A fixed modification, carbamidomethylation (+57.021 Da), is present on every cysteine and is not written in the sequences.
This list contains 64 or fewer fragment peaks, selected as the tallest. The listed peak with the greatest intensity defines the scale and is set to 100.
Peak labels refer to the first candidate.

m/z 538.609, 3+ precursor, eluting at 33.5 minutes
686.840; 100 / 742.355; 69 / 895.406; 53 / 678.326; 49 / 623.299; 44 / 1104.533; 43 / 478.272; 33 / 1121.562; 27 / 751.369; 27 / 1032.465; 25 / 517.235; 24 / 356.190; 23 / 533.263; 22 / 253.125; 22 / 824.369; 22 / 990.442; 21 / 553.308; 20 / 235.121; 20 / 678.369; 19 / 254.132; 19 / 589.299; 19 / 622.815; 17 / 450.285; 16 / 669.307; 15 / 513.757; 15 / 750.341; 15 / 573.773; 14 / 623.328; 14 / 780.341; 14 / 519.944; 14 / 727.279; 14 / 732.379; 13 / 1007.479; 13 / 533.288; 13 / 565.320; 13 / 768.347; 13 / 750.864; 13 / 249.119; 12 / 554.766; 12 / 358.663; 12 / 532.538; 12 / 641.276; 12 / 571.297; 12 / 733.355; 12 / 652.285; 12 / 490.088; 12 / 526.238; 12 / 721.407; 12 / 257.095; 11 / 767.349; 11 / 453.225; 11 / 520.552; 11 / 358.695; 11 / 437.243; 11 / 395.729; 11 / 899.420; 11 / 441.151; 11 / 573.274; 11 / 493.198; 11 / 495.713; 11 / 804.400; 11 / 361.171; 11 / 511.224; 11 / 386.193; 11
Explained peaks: {"y2": 253.13, "int. QQV": 356.19, "b7^2": 395.73, "int. QVLH": 478.27, "y4": 526.24, "y11^2": 573.27, "y11^2 isotope": 573.77, "y12^2": 622.82, "y5": 623.30, "y13-NH3^2": 678.33, "y13^2": 686.84, "y14-NH3^2": 742.36, "y14^2": 750.86, "y7": 767.35, "y8": 824.37, "y9": 895.41, "y10": 1032.47}
Suggested sequence: LQQVLHAGSGPCLPH
Confidence: 99%
Could also be: none found
Monoisotopic mass: 1612.8144 Da
Explained intensity: 43%
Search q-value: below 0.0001
Protein: Alpha-2-antiplasmin (SERPINF2, P08697)
Position in protein: 132-146
Termini: one end was not made by the enzyme
Residues the ladder does not order: S9-G10, C12-L13, P14-H15

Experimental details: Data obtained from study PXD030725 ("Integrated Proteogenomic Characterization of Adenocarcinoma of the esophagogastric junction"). Organism(s): Homo sapiens. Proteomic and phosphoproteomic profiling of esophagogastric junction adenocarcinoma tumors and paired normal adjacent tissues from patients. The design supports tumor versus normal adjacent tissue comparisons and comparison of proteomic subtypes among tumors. Conditions of this sample: material: esophagogastric junction tissue. Digestion: trypsin. Mass spectrometer: autoflex.